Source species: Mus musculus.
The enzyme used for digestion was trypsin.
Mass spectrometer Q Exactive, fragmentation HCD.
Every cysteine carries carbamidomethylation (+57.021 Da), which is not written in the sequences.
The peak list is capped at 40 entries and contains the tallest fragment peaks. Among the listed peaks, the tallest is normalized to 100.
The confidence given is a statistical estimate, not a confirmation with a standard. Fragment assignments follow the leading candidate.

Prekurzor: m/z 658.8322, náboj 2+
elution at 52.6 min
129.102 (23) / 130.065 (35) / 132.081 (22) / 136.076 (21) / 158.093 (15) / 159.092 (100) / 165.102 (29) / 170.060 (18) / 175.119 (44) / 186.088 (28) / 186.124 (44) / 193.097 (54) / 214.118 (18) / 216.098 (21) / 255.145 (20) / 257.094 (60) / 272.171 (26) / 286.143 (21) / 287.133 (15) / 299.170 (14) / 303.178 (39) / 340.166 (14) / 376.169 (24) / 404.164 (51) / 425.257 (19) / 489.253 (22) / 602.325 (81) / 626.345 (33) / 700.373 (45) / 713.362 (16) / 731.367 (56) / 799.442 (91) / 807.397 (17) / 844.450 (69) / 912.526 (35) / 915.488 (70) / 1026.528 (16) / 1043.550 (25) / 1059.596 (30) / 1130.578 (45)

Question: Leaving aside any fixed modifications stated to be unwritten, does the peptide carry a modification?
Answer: None.

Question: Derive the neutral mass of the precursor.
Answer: Neutral mass: 1315.650 Da; formula: (m/z − 1.00728) × 2.

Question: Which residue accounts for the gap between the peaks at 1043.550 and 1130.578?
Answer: Here the gap is 87.028, a match for serine (S) with its residue mass of 87.032.

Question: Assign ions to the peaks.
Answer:
| m/z | ion |
|---|---|
| 175.119 | y1 |
| 303.178 | y2 |
| 602.325 | y5 |
| 731.367 | y6 |
| 844.450 | y7 |
| 915.488 | y8 |
| 1043.550 | y9 |
| 1130.578 | y10 |
| 158.093 | y1-NH3 |
| 713.362 | y6-H2O |
| 1026.528 | y9-NH3 |
| 216.098 | int SQ |
| 287.133 | int SQA |
| 159.092 | immonium W |

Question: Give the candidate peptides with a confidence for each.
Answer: WSQALEGLEQR
Confidence in the match: confident

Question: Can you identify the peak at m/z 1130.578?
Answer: The signal at m/z 1130.578 is annotated y10: the last 10 residues (SQALEGLEQR), charge 1+.

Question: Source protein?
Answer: Prominin-2 (Prom2, Q3UUY6), residues 401 to 411.